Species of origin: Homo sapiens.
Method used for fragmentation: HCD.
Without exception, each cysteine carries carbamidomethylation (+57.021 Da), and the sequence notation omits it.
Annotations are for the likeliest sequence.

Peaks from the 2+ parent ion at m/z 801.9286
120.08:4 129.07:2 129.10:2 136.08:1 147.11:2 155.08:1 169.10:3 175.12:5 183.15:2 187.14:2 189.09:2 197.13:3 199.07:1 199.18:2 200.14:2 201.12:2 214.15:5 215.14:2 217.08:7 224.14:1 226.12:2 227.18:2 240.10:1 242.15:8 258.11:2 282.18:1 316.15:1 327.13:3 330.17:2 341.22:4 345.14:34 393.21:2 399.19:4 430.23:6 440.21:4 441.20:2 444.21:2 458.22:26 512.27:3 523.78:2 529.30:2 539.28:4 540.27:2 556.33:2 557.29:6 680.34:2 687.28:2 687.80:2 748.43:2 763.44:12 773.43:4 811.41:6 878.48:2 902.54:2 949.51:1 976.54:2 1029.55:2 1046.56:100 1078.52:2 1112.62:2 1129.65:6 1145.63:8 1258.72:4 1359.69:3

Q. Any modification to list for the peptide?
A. No.

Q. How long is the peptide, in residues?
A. 15 residues long.

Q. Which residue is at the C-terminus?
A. The residue is arginine (R).

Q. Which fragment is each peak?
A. y1 +R 175.12, y7 763.44, y8 +D 878.48, y9 +A 949.51, y10 +P 1046.56, y10 2+ 523.78, y11 +V 1145.63, y12 +L 1258.72, b2 +SE 217.08, b3 +Q 345.14, b4 +L 458.22, b5 +V 557.29, b2-H2O 199.07, b3-H2O 327.13, b4-H2O 440.21, b4-NH3 441.20, b5-H2O 539.28, b5-NH3 540.27, a2 189.09, a4 430.23, a5 529.30, internal PA 169.10, internal VP 197.13, internal IL-CO 199.18, internal QL-CO 214.15, internal IL 227.18, internal EQ-H2O 240.10, internal QL 242.15, internal EQ 258.11, internal QLV 341.22, imm Y 136.08

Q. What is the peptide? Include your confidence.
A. SEQLVPADGILYAAR
Confidence: 0.99

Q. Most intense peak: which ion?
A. The signal at m/z 1046.56 corresponds to y10, namely the last 10 residues (PADGILYAAR), charge 1+.

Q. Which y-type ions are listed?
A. y1, y7, y8, y9, y10, y11 and y12.

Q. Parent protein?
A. Thymidine phosphorylase (TYMP, P19971), residues 188 to 202.